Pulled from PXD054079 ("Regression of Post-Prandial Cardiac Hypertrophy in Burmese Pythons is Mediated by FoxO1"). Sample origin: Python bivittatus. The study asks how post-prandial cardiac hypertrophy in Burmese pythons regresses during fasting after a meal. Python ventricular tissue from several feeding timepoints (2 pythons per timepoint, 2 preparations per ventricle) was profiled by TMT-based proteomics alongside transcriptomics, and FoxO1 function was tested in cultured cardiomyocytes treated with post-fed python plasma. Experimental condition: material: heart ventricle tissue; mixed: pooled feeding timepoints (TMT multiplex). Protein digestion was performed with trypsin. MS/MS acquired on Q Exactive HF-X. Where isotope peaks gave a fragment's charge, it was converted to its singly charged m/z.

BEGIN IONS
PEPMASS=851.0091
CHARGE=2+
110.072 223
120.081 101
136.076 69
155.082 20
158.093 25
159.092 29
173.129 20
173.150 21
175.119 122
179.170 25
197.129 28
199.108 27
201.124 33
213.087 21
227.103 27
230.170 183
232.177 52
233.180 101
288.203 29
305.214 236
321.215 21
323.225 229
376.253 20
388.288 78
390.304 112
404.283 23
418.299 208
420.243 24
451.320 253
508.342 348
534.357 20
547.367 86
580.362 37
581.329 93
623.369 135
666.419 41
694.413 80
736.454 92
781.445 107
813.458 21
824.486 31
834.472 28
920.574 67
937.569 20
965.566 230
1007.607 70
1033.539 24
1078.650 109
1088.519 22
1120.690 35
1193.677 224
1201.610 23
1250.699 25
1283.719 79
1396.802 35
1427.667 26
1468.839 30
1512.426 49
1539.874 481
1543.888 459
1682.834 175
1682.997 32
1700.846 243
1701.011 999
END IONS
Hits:
1) [TMTpro]-IM[Dioxidation]LSALIDGK[TMTpro] [90%]
Matched intensity: 52%; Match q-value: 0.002
Assigned peaks:
| m/z | ion |
|---|---|
| 305.214 | tag ion |
| 390.304 | a1 |
| 418.299 | b1 |
| 451.320 | y1 |
| 508.342 | y2 |
| 581.329 | b2 |
| 623.369 | y3 |
| 666.419 | a3 |
| 694.413 | b3 |
| 736.454 | y4 |
| 781.445 | b4 |
| 834.472 | b5-H2O |
| 920.574 | y6 |
| 937.569 | a6 |
| 965.566 | b6 |
| 1007.607 | y7 |
| 1078.650 | b7 |
| 1120.690 | y8 |
| 1193.677 | b8 |
| 1250.699 | b9 |
| 1283.719 | y9 |
| 1701.011 | precursor |